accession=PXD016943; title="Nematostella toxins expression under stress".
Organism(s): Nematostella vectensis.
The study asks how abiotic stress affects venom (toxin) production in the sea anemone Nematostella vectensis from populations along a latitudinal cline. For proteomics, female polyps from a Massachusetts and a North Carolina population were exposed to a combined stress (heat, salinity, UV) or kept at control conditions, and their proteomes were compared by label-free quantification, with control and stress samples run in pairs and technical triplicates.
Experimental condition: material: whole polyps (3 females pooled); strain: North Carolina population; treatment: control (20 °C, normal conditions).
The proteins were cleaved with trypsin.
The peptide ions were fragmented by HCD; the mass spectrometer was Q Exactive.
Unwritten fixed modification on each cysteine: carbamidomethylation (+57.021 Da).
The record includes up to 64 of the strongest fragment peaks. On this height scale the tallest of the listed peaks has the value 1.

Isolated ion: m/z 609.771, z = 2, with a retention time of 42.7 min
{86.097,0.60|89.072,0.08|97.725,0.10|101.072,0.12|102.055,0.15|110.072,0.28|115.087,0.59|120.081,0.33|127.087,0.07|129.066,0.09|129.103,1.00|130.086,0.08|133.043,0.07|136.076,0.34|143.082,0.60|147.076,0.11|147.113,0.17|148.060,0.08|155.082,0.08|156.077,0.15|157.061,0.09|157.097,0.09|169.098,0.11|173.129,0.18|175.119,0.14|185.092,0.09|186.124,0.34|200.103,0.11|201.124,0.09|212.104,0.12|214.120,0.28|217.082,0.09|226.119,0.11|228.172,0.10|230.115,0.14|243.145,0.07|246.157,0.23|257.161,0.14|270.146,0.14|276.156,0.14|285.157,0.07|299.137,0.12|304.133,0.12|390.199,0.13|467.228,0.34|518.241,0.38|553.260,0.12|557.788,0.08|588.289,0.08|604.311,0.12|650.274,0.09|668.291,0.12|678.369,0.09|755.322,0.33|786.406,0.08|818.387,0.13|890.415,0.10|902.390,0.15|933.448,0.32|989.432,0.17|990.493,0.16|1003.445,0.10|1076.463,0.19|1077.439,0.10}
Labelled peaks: 148.060 is y1 +E, 276.156 is y2 +K, 390.199 is y3 +N, 553.260 is y4 +Y, 668.291 is y5 +D, 755.322 is y6 +S, 902.390 is y7 +F, 989.432 is y8 +S, 1076.463 is y9 +S, 143.082 is b2 +AA, 230.115 is b3 +S, 650.274 is y5-H2O, 212.104 is b3-H2O, 299.137 is b4-H2O, 115.087 is a2, 102.055 is immonium E, 120.081 is immonium F, 136.076 is immonium Y
Putative IDs:
1) AASSFSDYNKE - 99%
PTMs: none
Monoisotopic mass: 1217.5200 Da
Intensity explained: 34%
Bond coverage: 9 of 10